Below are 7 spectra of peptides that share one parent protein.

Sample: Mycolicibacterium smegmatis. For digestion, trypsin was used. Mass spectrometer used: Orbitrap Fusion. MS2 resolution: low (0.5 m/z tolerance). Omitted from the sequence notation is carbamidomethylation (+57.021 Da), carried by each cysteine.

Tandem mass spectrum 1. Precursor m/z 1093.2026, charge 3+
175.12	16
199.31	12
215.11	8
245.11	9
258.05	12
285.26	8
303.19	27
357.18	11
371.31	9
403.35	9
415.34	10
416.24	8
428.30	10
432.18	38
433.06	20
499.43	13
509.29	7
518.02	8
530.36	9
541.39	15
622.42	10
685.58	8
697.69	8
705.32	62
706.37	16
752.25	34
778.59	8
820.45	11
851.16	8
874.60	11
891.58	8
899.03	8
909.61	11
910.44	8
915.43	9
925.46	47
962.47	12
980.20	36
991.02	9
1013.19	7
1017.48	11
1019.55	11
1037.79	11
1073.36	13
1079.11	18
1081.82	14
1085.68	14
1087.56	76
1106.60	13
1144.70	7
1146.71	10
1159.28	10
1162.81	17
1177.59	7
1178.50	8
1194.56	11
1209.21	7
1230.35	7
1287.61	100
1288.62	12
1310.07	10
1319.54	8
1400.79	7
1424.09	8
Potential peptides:
* LLYDRAEEQIRDLITEAAASGAADGTDEQR 0.99
What each peak is: 175.12: y1+, 303.19: y2+, 432.18: y3+, 705.32: y6+, 820.45: y7+, 891.58: y8+, 962.47: y9+, 1019.55: y10+, 1106.60: y11+, 1177.59: y12+, 1319.54: y14+, 1144.70: y22++, 1209.21: y23++, 925.46: y26+++, 752.25: b12++, 915.43: b15++, 980.20: b16++, 1194.56: b22++, 1287.61: b24++, 1424.09: b27++, 285.26: y2-H2O+, 1087.56: parent-H2O+++, 706.37: y6+ M+1

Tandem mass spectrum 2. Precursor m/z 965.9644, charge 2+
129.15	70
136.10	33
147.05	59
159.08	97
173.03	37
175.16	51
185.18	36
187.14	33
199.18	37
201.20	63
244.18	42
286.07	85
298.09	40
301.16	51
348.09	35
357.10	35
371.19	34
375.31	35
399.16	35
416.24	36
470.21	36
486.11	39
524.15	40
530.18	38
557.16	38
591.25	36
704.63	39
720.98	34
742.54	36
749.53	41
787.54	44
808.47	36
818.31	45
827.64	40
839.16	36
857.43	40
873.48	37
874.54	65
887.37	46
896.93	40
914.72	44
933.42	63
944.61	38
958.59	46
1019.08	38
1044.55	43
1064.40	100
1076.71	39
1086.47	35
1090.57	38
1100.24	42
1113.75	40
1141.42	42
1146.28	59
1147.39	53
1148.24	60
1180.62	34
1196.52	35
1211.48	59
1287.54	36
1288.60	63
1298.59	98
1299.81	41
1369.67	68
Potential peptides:
* IGDLYASFMDTQTIAER 0.99
What each peak is: 175.16: y1+, 818.31: y7+, 933.42: y8+, 1064.40: y9+, 1211.48: y10+, 1298.59: y11+, 1369.67: y12+, 286.07: b3+, 399.16: b4+, 1196.52: b11-H2O+, 136.10: Imm-Y

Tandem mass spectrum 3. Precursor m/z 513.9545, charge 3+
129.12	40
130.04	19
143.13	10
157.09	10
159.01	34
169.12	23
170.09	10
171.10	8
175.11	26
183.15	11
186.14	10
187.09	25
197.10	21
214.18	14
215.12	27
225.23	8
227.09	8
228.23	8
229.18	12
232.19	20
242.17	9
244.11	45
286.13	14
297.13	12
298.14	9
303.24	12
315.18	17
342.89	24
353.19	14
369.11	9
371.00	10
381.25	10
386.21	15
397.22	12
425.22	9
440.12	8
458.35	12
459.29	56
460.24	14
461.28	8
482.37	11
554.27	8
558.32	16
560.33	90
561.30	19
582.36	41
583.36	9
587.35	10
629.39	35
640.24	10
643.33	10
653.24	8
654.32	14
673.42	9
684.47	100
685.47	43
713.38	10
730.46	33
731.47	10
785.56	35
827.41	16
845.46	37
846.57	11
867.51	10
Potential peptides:
* GKEAPVIDGLTGVQR 0.99
What each peak is: 175.11: y1+, 303.24: y2+, 459.29: y4+, 560.33: y5+, 673.42: y6+, 730.46: y7+, 845.46: y8+, 186.14: b2+, 315.18: b3+, 386.21: b4+, 242.17: b5++, 582.36: b6+, 867.51: b9+, 157.09: y1-H2O+, 286.13: y2-NH3+, 169.12: b2-NH3+, 297.13: b3-H2O+, 460.24: y4+ M+1, 561.30: y5+ M+1, 583.36: b6+ M+1, 731.47: y7+ M+1, 846.57: y8+ M+1

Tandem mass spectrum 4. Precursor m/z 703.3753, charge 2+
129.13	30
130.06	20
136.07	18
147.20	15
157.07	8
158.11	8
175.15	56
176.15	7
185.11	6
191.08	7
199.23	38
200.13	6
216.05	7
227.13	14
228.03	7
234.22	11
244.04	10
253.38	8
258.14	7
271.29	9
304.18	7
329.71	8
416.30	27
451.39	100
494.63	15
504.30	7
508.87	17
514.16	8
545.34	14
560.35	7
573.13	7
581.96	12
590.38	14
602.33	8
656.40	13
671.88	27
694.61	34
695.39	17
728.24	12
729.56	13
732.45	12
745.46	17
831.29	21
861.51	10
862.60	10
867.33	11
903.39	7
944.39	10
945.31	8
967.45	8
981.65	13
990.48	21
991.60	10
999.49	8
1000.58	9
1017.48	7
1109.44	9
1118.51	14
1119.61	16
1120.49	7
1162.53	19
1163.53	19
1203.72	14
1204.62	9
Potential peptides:
* LLYDRAEEQIR 0.99
What each peak is: 175.15: y1+, 416.30: y3+, 545.34: y4+, 745.46: y6+, 451.39: y7++, 508.87: y8++, 590.38: y9++, 227.13: b2+, 732.45: b6+, 861.51: b7+, 990.48: b8+, 1118.51: b9+, 157.07: y1-H2O+, 271.29: y2-NH3+, 656.40: y5-H2O+, 999.49: y8-NH3+, 1162.53: y9-NH3+, 199.23: a2+, 694.61: parent-H2O++, 136.07: Imm-Y, 991.60: b8+ M+1

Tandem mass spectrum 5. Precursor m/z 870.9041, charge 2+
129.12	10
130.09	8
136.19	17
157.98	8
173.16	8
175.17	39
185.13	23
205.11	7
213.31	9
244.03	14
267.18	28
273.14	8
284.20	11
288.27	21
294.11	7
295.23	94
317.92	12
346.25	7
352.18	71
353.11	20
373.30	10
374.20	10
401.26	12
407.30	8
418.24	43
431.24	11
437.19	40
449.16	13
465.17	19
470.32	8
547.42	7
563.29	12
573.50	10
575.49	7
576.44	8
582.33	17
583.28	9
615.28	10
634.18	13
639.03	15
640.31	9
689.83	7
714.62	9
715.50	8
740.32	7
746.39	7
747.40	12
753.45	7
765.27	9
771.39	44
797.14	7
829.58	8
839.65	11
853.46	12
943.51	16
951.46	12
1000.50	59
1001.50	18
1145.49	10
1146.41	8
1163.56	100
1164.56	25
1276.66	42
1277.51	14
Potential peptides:
* M(ox)FGLIYGGDHTDTAAR 0.99
What each peak is: 175.17: y1+, 418.24: y4+, 771.39: y7+, 943.51: y9+, 1000.50: y10+, 1163.56: y11+, 582.33: y11++, 1276.66: y12+, 639.03: y12++, 295.23: b2+, 352.18: b3+, 465.17: b4+, 401.26: y4-NH3+, 753.45: y7-H2O+, 267.18: a2+, 437.19: a4+, 136.19: Imm-Y, 353.11: b3+ M+1, 1001.50: y10+ M+1, 1164.56: y11+ M+1, 1277.51: y12+ M+1

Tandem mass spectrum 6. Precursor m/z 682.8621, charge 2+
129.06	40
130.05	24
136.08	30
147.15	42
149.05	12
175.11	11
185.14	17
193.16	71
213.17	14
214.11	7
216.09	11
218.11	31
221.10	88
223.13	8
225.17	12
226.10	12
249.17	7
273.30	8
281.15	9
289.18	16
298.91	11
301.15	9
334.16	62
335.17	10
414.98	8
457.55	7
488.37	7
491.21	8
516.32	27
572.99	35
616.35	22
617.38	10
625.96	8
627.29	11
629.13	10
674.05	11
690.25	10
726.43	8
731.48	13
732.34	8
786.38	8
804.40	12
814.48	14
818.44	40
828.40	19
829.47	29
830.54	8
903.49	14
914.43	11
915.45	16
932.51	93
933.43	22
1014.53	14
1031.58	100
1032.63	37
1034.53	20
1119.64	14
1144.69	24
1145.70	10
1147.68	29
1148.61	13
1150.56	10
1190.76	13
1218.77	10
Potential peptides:
* GYIVNSDRELAK 0.99
What each peak is: 147.15: y1+, 218.11: y2+, 731.48: y6+, 818.44: y7+, 932.51: y8+, 1031.58: y9+, 516.32: y9++, 1144.69: y10+, 572.99: y10++, 221.10: b2+, 334.16: b3+, 1034.53: b9+, 1147.68: b10+, 1218.77: b11+, 129.06: y1-H2O+, 915.45: y8-NH3+, 1014.53: y9-NH3+, 193.16: a2+, 1119.64: a10+, 616.35: y5+ or b6-H2O+, 674.05: parent-H2O++, 136.08: Imm-Y, 933.43: y8+ M+1, 1032.63: y9+ M+1, 1145.70: y10+ M+1, 1148.61: b10+ M+1

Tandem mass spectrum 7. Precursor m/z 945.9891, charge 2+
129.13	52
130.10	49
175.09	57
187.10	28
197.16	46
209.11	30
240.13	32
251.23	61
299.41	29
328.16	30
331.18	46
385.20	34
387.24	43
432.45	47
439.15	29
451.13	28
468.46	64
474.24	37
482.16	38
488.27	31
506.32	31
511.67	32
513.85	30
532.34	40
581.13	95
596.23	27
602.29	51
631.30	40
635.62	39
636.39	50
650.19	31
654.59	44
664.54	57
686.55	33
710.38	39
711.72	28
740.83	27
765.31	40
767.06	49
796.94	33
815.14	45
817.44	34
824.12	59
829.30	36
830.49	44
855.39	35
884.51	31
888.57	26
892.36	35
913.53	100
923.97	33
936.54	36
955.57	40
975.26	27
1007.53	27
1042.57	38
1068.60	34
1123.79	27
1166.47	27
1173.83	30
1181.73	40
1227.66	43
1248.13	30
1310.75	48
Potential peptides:
* DEQHAEILAGYPVHIAK 0.99
What each peak is: 331.18: y3+, 468.46: y4+, 664.54: y6+, 884.51: y8+, 955.57: y9+, 1068.60: y10+, 1181.73: y11+, 1310.75: y12+, 824.12: y15++, 888.57: y16++, 581.13: b5+, 710.38: b6+, 936.54: b8+, 1007.53: b9+, 1227.66: b11+, 129.13: y1-H2O+, 451.13: y4-NH3+

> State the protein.
PgPepO oligopeptidase Metallo peptidase MEROPS family M13 (MSMEI_0227, I7FCS2).

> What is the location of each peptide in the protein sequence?
LLYDRAEEQIR (59-69), LLYDRAEEQIRDLITEAAASGAADGTDEQR (59-88), IGDLYASFMDTQTIAER (89-105), DEQHAEILAGYPVHIAK (175-191), MFGLIYGGDHTDTAAR (192-207), GYIVNSDRELAK (429-440), GKEAPVIDGLTGVQR (584-598).

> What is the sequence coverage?
They cover 107 of 666 residues (16%).